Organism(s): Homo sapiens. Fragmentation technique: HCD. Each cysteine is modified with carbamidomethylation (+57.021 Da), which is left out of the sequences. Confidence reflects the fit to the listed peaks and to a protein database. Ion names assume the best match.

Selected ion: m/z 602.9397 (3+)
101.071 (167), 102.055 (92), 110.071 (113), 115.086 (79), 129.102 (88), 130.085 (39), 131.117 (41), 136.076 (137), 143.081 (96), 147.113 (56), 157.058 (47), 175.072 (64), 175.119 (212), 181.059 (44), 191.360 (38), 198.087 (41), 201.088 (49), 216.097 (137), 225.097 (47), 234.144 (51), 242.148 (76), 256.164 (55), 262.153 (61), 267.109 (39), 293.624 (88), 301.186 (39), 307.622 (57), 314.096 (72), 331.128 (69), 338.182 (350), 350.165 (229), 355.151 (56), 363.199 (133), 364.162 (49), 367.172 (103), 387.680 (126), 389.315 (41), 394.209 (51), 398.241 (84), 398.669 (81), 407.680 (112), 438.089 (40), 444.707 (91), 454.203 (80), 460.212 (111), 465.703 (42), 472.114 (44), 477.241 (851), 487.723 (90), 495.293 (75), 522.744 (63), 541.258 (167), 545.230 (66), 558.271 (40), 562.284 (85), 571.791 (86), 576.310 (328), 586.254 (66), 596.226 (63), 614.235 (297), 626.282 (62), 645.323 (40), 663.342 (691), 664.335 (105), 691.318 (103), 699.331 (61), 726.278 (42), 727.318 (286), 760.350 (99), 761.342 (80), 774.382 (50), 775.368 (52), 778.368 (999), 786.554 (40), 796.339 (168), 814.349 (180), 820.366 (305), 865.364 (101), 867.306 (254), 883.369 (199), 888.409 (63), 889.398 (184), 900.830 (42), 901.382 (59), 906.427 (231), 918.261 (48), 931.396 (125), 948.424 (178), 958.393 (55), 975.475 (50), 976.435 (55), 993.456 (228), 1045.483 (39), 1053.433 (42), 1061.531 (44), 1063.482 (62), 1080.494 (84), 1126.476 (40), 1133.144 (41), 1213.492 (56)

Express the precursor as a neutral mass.
Using (m/z − 1.00728) × 3, the mass is 1805.797 Da.

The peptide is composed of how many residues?
Residue count: 16.

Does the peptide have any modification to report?
None to report.

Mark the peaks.
imm Q at 101.07, imm H at 110.07, internal-SS at 175.07, y1 at 175.12, internal-SQ-18 at 198.09, internal-SQ at 216.10, internal-HS at 225.10, y2 at 262.15, b5^2 at 307.62, y3 at 363.20, b6^2 at 364.16, b3 at 367.17, b7^2 at 407.68, b4 at 454.20, y4-17 at 460.21, y4 at 477.24, y5 at 576.31, b5-18 at 596.23, b5 at 614.24, y6 at 663.34, b6 at 727.32, y7-17 at 761.34, y7 at 778.37, b7-18 at 796.34, b7 at 814.35, b8-18 at 883.37, y8-18 at 888.41, y8-17 at 889.40, b8 at 901.38, y8 at 906.43, y9-17 at 976.44, y9 at 993.46, y10 at 1080.49, b11-18 at 1213.49

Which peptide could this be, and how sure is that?
TQHSCLSSQDSVNTSR (0.99)

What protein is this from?
Cordon-bleu protein-like 1 (COBLL1, Q53SF7), residues 640 to 655.